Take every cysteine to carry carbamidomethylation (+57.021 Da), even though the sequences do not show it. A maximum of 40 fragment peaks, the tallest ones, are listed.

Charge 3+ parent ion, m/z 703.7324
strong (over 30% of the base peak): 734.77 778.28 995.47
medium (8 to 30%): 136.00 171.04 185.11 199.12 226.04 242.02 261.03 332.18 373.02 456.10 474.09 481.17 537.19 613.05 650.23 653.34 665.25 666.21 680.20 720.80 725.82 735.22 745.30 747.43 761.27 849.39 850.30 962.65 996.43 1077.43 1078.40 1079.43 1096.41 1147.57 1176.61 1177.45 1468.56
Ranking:
- IGALISLHQVDLALQYAQR (confidence 99%)
Elemental formula: C95H157N27O27
Intensity explained: 29%
Taxon: Trichodesmium erythraeum
Observed mass: 2108.175 Da
Order not fixed by the main ion series: I1-G2, L4-H8, Y16-R19
Peak assignments: 537.19 y_4 | 665.25 y_5 | 778.28 y_6 | 849.39 y_7 | 1077.43 y_9 | 1176.61 y_10 | 653.34 y_11(2+) | 171.04 b_2 | 242.02 b_3 | 1147.57 b_11 | 761.27 y_6-NH3 | 136.00 imm Y | 1177.45 y_10 iso1

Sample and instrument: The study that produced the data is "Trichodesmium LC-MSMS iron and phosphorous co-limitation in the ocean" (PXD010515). The sample was taken from Trichodesmium erythraeum IMS101. Sample details: strain: IMS101. Digestion was done with trypsin. The instrument in this experiment was Orbitrap Fusion. Fragment m/z values are accurate only to about 0.5.